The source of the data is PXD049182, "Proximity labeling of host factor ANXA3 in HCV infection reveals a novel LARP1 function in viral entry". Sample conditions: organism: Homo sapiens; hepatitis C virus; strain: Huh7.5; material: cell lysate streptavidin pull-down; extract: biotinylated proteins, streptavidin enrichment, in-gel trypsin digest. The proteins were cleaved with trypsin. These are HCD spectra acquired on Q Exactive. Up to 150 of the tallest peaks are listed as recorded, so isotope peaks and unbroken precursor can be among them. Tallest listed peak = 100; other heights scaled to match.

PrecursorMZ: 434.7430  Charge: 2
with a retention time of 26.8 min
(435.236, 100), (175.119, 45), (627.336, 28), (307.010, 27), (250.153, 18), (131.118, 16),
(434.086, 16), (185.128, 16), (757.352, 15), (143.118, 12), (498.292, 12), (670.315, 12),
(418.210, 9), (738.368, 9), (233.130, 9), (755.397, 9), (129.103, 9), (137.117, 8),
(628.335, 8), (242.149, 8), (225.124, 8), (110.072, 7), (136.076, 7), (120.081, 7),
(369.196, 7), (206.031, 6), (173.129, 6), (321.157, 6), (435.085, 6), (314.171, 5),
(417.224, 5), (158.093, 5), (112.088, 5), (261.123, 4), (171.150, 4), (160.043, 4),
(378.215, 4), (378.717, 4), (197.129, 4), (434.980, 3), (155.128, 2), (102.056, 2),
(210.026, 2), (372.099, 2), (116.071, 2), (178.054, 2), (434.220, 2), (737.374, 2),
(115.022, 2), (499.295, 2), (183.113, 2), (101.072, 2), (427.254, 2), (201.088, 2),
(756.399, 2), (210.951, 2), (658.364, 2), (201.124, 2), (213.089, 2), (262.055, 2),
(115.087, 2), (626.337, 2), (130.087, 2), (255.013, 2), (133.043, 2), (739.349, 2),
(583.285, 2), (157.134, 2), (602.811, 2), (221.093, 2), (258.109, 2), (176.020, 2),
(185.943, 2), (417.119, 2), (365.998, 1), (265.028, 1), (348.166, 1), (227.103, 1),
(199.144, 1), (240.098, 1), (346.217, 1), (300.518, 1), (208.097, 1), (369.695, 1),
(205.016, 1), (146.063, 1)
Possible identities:
1. LQEALER[Label:13C(6)15N(4)] - 99%
PTMs: a heavy SILAC label on R7
Theoretical neutral mass: 867.4690 Da
Mass error: +2.9 ppm
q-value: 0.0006
Marked peaks:
m/z 101.072: imm. Q
m/z 102.056: imm. E
m/z 185.128: y1
m/z 225.124: b2-NH3
m/z 242.149: b2
m/z 314.171: y2
m/z 369.196: y6-H2O++
m/z 369.695: y6-H2O++ 13C
m/z 427.254: y3
m/z 498.292: y4
m/z 499.295: y4 13C
m/z 627.336: y5
m/z 628.335: y5 13C
m/z 738.368: y6-NH3
m/z 755.397: y6
m/z 756.399: y6 13C